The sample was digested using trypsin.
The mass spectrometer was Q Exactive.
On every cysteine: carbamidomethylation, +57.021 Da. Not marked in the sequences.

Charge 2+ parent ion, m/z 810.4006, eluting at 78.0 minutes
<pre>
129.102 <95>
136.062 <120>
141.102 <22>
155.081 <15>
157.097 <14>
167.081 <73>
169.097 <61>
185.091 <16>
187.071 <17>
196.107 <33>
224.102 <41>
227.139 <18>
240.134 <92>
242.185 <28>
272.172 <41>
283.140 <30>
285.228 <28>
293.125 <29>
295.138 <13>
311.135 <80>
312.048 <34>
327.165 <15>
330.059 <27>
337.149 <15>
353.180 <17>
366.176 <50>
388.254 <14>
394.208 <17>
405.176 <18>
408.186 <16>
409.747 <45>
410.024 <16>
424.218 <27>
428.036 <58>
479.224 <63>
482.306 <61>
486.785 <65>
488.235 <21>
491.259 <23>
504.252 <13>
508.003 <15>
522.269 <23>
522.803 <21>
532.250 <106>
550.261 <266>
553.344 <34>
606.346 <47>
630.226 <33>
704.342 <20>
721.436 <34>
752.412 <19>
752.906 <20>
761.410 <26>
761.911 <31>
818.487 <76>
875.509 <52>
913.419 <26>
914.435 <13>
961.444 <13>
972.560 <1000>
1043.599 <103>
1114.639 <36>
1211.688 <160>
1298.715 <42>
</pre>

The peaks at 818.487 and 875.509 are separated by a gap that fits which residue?
For a gap of 57.022, the match is glycine (G), with residue mass 57.021.

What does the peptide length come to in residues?
The peptide has 17 residues.

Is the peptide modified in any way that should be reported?
Reportable modification: yes; phosphorylation on S2.

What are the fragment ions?
272.172 (y2+ +PR) | 482.306 (y4+ +PL) | 553.344 (y5+ +A) | 721.436 (y7+ +PA) | 818.487 (y8+ +P) | 409.747 (y8++) | 875.509 (y9+ +G) | 972.560 (y10+ +P) | 486.785 (y10++) | 1043.599 (y11+ +A) | 1114.639 (y12+ +A) | 1211.688 (y13+ +P) | 606.346 (y13++) | 1298.715 (y14+ +S) | 224.102 (b3-H3PO4+) | 311.135 (b4-H3PO4+) | 408.186 (b5-H3PO4+) | 479.224 (b6-H3PO4+) | 550.261 (b7-H3PO4+) | 630.226 (b7-H2O+) | 704.342 (b9-H3PO4+) | 761.410 (precursor-H3PO4++) | 141.102 (internal-PA-CO) | 155.081 (internal-PG) | 157.097 (internal-PS-CO) | 167.081 (internal-PS-H2O) | 169.097 (internal-PA) | 185.091 (internal-PS) | 240.134 (internal-PAA) | 327.165 (internal-SPAA) | 353.180 (internal-PSPA) | 394.208 (internal-PAAPG) | 424.218 (internal-PSPAA) | 491.259 (internal-PAAPGP) | 761.911 (precursor-H3PO4++ isotope)

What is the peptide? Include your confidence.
{"GS(+79.97)PSPAAPGPPAAPLPR": "high, 85%", "GSPS(+79.97)PAAPGPPAAPLPR": "very low, 10%"}

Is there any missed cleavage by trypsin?
No missed sites.